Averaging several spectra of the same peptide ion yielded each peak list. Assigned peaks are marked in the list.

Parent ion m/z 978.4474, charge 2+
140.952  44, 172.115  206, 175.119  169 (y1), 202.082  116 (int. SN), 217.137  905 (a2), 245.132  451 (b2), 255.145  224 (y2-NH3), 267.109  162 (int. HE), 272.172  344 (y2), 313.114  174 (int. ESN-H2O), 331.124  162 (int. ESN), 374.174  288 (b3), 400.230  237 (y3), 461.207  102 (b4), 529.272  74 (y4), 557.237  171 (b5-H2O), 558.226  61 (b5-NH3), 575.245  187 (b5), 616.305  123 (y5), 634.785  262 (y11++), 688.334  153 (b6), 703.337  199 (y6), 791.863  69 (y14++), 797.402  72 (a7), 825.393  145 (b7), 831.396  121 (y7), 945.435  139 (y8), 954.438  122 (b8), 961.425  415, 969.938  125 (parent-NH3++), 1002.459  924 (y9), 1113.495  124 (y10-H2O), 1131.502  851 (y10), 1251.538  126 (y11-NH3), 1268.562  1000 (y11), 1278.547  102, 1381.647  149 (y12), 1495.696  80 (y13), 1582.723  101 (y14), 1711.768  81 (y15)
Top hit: MIESNIHEGNQSSEQPR - 0.99
PTMs: none
Calculated monoisotopic mass: 1954.8803 Da
Bonds covered: 15 of 16
From protein: Phospho-2-dehydro-3-deoxyheptonate aldolase, Tyr-sensitive (aroF, P00888)
Stretches of unproven order: M1-I2

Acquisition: The sample originates from Escherichia coli. For these spectra the fragmentation method was HCD.